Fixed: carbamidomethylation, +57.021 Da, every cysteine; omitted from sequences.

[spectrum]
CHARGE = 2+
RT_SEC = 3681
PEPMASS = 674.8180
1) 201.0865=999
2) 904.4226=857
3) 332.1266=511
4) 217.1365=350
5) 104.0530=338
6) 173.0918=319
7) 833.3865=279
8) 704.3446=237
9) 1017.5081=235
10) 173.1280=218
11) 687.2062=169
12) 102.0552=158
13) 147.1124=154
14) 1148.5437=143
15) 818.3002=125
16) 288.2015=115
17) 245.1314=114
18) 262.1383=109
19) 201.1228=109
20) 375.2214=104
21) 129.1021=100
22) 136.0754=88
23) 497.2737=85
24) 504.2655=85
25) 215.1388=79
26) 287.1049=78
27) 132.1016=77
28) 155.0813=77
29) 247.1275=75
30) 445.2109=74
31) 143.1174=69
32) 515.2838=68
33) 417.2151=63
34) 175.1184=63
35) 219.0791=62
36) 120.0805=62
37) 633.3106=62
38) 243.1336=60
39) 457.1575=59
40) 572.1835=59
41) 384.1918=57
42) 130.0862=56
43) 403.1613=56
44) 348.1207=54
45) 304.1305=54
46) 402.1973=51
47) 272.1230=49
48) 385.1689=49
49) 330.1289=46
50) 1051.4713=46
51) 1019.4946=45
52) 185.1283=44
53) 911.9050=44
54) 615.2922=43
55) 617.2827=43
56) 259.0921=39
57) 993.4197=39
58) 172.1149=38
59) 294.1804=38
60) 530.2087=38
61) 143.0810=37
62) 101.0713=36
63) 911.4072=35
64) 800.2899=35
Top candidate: AEMIAEAEELDK
Probability: 99%
Formula: C56H93N13O23S
Calculated mass: 1347.6228 Da
Precursor mass error: -1.0 ppm
Share of listed intensity explained: 71%
Backbone bonds with an ion: 10 of 11
Observed mass: 1347.621 Da
Residues whose order the peaks leave open: A1-E2
Annotation: 147.1124 y1, 262.1383 y2, 375.2214 y3, 504.2655 y4, 633.3106 y5, 704.3446 y6, 833.3865 y7, 904.4226 y8, 1017.5081 y9, 1148.5437 y10, 201.0865 b2, 332.1266 b3, 445.2109 b4, 129.1021 y1-18, 130.0862 y1-17, 615.2922 y5-18, 173.0918 a2, 304.1305 a3, 417.2151 a4, 185.1283 int. IA, 215.1388 int. EL-28, 217.1365 int. MI-28, 243.1336 int. EL, 245.1314 int. MI, 259.0921 int. EE, 272.1230 int. AEA, 330.1289 int. EAE, 102.0552 immonium E, 104.0530 immonium M

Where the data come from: The sample was obtained from Homo sapiens. Precursors were fragmented using HCD.